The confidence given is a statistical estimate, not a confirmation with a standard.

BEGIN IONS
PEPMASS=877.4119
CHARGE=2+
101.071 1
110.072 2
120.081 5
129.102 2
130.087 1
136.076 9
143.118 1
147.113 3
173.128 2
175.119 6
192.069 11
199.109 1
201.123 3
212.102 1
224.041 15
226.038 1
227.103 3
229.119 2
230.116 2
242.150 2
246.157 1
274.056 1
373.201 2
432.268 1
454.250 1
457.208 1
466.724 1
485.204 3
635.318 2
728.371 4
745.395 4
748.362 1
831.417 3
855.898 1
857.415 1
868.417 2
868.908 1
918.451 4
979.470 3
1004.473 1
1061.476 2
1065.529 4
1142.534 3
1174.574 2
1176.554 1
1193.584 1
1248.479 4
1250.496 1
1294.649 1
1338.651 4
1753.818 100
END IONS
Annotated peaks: {"Imm-Q": 101.071, "Imm-F": 120.081, "y1": 175.119, "y3": 432.268, "a4": 457.208, "b4": 485.204, "y10 2+": 635.318, "y6-NH3": 728.371, "y6": 745.395, "y12 2+": 748.362, "y7-NH3": 857.415, "p-NH3 2+": 868.908, "y8-NH3": 1004.473, "p": 1753.818}
Peptide call: [-17.0265]-QFPEFTFEPSETRR (confidence 90%)
Modifications: cyclisation to pyroglutamate on the N-terminus; Formula: C80H112N20O25; Mass error: -0.9 ppm; Matched intensity: 56%; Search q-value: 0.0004; Protein match: Sulfate adenylyltransferase (sat, O34764); Protein's organism: Bacillus subtilis; Neutral mass: 1752.809 Da; Stretches of unproven order: Q1-F2, P3-E4, F5-E8, P9-E11, T12-R13

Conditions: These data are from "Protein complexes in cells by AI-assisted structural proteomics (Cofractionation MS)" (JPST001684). Sample origin: Bacillus subtilis subsp. subtilis str. 168. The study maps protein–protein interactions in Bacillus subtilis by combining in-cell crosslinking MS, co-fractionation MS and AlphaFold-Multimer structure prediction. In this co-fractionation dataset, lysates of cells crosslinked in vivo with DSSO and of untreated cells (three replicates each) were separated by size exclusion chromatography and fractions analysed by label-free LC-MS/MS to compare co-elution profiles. Protein cleavage by trypsin. Measured on Q Exactive.